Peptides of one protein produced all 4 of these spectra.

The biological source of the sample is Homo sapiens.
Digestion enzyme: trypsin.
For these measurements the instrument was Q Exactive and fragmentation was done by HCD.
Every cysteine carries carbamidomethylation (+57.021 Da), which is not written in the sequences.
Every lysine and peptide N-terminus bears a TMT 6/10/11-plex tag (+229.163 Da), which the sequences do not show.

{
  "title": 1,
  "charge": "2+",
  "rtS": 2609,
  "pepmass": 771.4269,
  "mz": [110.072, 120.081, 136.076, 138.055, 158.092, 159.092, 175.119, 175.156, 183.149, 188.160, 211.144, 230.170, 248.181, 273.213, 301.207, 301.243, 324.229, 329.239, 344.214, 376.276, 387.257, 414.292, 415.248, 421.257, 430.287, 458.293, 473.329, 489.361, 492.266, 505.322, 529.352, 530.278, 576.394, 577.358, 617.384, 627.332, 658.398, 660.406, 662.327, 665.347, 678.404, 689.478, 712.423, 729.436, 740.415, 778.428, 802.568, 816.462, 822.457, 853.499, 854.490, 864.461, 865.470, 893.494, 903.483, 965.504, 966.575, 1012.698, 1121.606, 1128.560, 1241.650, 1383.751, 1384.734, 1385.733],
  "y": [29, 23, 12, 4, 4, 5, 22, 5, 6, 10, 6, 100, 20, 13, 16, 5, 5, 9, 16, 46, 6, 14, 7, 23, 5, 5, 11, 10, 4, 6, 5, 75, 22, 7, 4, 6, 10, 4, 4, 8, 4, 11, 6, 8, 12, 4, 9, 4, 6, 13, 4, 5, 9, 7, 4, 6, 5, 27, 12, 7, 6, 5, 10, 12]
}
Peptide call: ALYTGSALDFVR
Est. probability: 0.99
Fragment matches: {"F immonium": 120.081, "Y immonium": 136.076, "y(1)-17": 158.092, "y(1)": 175.119, "whole tag": 230.170, "a(1)": 273.213, "b(1)": 301.207, "b(2)": 414.292, "y(3)": 421.257, "b(3)": 577.358, "b(4)": 678.404, "b(6)": 822.457, "y(8)": 864.461, "b(7)": 893.494, "y(9)": 965.504, "b(9)": 1121.606, "y(10)": 1128.560, "y(11)": 1241.650}

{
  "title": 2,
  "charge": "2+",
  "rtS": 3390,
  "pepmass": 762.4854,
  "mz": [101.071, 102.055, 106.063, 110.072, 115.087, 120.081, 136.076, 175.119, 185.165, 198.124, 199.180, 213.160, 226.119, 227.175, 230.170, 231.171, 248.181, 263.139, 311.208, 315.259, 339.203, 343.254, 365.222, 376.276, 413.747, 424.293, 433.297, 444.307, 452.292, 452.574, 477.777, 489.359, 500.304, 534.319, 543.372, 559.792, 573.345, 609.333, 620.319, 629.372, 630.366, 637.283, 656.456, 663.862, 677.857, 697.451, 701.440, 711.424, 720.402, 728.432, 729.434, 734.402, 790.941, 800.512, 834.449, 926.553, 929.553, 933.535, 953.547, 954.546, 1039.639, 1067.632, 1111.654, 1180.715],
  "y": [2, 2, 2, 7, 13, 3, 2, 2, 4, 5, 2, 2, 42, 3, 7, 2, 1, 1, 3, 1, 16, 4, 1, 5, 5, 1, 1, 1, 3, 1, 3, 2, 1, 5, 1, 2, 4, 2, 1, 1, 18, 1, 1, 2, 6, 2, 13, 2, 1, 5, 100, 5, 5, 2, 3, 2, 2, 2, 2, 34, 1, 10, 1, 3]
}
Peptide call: ITEGVPQLLIVL
Est. probability: 0.99
Fragment matches: {"Q immonium": 101.071, "E immonium": 102.055, "internal PQ-28": 198.124, "internal LL-28": 199.180, "y(2)-18": 213.160, "internal PQ": 226.119, "internal LL": 227.175, "whole tag": 230.170, "y(2)": 231.171, "a(1)": 315.259, "internal PQL": 339.203, "b(1)": 343.254, "b(3)": 573.345, "b(4)": 630.366, "a(5)": 701.440, "b(5)-18": 711.424, "b(5)": 729.434, "a(7)": 926.553, "b(7)": 954.546, "a(8)": 1039.639, "b(8)": 1067.632, "b(9)": 1180.715}

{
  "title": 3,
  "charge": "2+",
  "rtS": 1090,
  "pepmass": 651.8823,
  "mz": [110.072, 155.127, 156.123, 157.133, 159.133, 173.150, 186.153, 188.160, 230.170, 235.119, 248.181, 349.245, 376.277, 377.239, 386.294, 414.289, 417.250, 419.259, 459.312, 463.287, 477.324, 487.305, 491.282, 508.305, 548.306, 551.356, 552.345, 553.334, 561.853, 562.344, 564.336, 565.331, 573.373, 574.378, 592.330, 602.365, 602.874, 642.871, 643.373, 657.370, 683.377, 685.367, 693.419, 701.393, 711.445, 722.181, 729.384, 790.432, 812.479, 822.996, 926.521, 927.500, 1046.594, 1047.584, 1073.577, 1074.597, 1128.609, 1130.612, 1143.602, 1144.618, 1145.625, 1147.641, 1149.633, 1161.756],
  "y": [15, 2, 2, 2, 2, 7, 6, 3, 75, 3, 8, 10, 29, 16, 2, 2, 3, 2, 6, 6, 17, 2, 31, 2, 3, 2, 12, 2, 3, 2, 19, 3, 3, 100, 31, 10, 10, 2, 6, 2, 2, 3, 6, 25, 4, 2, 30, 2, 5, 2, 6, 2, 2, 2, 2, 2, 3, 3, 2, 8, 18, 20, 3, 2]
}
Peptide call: FNTHPTK
Est. probability: 0.99
Fragment matches: {"H immonium": 110.072, "whole tag": 230.170, "internal HP": 235.119, "a(1)": 349.245, "y(1)": 376.277, "b(1)": 377.239, "y(2)-18": 459.312, "a(2)": 463.287, "y(2)": 477.324, "b(2)": 491.282, "a(3)": 564.336, "y(3)": 574.378, "b(3)": 592.330, "parent-18^2+": 642.871, "parent-17^2+": 643.373, "y(4)-18": 693.419, "a(4)": 701.393, "y(4)": 711.445, "b(4)": 729.384, "y(5)": 812.479, "y(6)": 926.521, "b(6)": 927.500}

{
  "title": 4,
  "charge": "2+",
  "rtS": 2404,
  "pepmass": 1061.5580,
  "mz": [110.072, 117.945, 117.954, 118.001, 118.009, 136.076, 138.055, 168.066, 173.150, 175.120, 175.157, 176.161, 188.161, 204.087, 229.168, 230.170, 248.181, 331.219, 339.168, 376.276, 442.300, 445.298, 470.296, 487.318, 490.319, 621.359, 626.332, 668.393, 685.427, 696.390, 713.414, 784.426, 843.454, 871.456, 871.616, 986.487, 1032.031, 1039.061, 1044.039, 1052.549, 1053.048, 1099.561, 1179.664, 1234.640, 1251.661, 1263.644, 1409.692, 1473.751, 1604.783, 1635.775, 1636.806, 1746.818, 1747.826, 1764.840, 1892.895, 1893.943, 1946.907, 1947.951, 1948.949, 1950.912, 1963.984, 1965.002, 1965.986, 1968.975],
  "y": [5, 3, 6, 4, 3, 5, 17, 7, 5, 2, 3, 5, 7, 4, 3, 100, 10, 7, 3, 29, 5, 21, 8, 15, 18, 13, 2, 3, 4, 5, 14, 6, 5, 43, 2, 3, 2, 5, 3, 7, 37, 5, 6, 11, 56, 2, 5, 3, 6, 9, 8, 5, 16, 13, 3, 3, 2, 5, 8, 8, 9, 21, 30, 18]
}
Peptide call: TRPEFYLN(+0.98)SYMNK
Est. probability: 0.99
Fragment matches: {"Y immonium": 136.076, "whole tag": 230.170, "b(1)": 331.219, "y(1)": 376.276, "b(2)-17": 470.296, "b(2)": 487.318, "y(2)": 490.319, "y(3)": 621.359, "b(8)^2+": 626.332, "b(4)-17": 696.390, "b(4)": 713.414, "y(4)": 784.426, "b(5)-17": 843.454, "y(5)": 871.456, "y(6)": 986.487, "parent-18^2+": 1052.549, "parent-17^2+": 1053.048, "y(7)": 1099.561, "b(8)-17": 1234.640, "b(8)": 1251.661, "y(9)": 1409.692, "y(11)": 1635.775, "b(12)": 1746.818}

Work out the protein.
Collagen alpha-3(VI) chain (COL6A3, P12111).